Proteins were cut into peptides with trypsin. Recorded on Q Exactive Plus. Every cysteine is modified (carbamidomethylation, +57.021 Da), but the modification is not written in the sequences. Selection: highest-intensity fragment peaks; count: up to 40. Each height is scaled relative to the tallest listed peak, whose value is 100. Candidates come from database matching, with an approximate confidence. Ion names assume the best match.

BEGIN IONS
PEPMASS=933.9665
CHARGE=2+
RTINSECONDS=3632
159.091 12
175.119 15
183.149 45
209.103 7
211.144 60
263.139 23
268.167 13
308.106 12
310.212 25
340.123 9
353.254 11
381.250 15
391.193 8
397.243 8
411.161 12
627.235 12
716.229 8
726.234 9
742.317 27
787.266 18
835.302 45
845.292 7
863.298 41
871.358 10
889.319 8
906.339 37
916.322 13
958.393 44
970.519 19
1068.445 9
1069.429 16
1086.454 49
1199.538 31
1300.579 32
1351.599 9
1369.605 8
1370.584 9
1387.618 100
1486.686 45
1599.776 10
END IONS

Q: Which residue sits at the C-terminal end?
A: Arginine [R].

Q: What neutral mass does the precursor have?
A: 1865.918 Da, found by subtracting 1.00728 from the m/z and multiplying the difference by 2.

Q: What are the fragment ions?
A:
175.119,y1
391.193,y3
742.317,y6
871.358,y7
958.393,y8
1086.454,y9
1199.538,y10
1300.579,y11
1387.618,y12
1486.686,y13
1599.776,y14
268.167,b3
381.250,b4
1068.445,y9-H2O
1069.429,y9-NH3
1369.605,y12-H2O
1370.584,y12-NH3
353.254,a4
183.149,int. PL-CO
211.144,int. PL
310.212,int. PLV
397.243,int. PLVS

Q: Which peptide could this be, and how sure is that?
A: VAPLVSTLQSEGYMSER, very strong, 99%

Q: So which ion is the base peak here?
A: The ion y12 accounts for m/z 1387.618: the last 12 residues (STLQSEGYMSER), charge 1+.

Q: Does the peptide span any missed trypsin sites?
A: It has none.

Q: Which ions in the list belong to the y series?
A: y1, y3, y6, y7, y8, y9, y10, y11, y12, y13 and y14.

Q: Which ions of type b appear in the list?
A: b3 and b4.